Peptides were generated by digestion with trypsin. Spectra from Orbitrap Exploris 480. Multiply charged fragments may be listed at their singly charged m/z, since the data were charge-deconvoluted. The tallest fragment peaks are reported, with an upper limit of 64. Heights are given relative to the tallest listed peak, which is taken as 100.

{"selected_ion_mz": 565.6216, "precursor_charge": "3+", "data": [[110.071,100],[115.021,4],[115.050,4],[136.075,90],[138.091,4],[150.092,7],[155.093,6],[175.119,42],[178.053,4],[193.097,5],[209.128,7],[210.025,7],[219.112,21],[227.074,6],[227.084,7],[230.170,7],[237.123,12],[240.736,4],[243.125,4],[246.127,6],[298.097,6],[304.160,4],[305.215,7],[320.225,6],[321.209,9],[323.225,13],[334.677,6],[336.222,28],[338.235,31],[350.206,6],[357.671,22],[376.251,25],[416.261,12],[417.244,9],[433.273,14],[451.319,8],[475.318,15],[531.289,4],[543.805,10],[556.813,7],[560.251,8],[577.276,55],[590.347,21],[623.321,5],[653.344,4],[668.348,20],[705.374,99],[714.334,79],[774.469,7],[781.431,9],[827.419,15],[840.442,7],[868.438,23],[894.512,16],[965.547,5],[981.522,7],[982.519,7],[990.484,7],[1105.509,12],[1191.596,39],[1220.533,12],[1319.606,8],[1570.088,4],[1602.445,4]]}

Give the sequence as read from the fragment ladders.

Since the precursor at m/z 565.6216 has charge 3+, its neutral mass is 1693.843 Da.

y series | from C-terminus | start H2O + H+ (19.018):
y1 175.119: +156.101 = R
y2 304.160: +129.041 = E
y3 417.244: +113.084 = L/I
y4 577.276: +160.032 = C(+57.02)
y5 714.334: +137.058 = H
y6 827.419: +113.085 = L/I
y7 990.484: +163.065 = Y
y8 1105.509: +115.025 = D
y9 1220.533: +115.024 = D
y10 1319.606: +99.073 = V
Spacing between the final y ion and MH+: 375.24 = A with the terminal +304.21

The b-ion series, read from the N-terminus, with a start of 1.007 (one proton):
b1 376.251: +375.244 = A with the terminal +304.21
b2 475.318: +99.067 = V
b3 590.347: +115.029 = D
b4 705.374: +115.027 = D
b5 868.438: +163.064 = Y
b6 981.522: +113.084 = L/I

Match: [+304.2071]-AVDDYLHC[+57.0215]LER, calculated mass 1693.842 Da. Note that the steps do not separate L from I.

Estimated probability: 99%
Peak annotations: 110.071 is imm(H) | 136.075 is imm(Y) | 175.119 is y1 | 209.128 is y3++ | 298.097 is HC[+57.0215] internal | 304.160 is y2 | 305.215 is cleaved tag | 357.671 is y5++ | 376.251 is b1 | 417.244 is y3 | 475.318 is b2 | 560.251 is y4-NH3 | 577.276 is y4 | 590.347 is b3 | 705.374 is b4 | 714.334 is y5 | 827.419 is y6 | 840.442 is a5 | 868.438 is b5 | 981.522 is b6 | 982.519 is b6 M+1 | 990.484 is y7 | 1105.509 is y8 | 1220.533 is y9 | 1319.606 is y10